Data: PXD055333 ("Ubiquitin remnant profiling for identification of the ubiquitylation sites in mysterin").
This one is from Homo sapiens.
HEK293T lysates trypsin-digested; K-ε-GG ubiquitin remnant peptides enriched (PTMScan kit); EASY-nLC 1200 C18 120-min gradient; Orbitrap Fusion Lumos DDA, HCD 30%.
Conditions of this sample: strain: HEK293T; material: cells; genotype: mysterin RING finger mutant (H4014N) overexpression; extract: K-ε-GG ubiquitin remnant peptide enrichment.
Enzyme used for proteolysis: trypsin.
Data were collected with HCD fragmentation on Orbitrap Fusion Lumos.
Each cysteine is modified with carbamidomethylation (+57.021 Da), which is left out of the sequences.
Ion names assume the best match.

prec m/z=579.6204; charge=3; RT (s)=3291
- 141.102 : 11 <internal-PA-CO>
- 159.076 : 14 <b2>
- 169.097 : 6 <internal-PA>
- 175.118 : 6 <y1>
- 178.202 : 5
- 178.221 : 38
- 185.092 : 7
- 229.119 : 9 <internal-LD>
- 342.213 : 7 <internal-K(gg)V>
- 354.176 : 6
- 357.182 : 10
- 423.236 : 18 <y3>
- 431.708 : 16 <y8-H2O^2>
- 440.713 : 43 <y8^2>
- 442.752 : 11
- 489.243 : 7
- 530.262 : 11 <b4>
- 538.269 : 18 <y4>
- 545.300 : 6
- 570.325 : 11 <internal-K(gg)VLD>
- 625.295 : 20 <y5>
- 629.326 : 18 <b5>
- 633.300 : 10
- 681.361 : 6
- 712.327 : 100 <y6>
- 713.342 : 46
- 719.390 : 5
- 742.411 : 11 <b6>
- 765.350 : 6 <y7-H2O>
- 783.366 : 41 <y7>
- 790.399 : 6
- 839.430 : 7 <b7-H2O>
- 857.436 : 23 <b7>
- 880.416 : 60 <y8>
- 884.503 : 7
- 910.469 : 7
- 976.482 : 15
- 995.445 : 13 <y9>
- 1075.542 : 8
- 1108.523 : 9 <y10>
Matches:
1) ASEK(gg)VLDPASSDFTR (very strong)
Modifications: a diglycine remnant of ubiquitin on K4
Chemical formula: C73H117N21O28
Share of listed intensity explained: 71%
Bond coverage: 11 of 14
From protein: RRP12-like protein (RRP12, Q5JTH9)
Residues: 736-750
Neutral mass: 1735.839 Da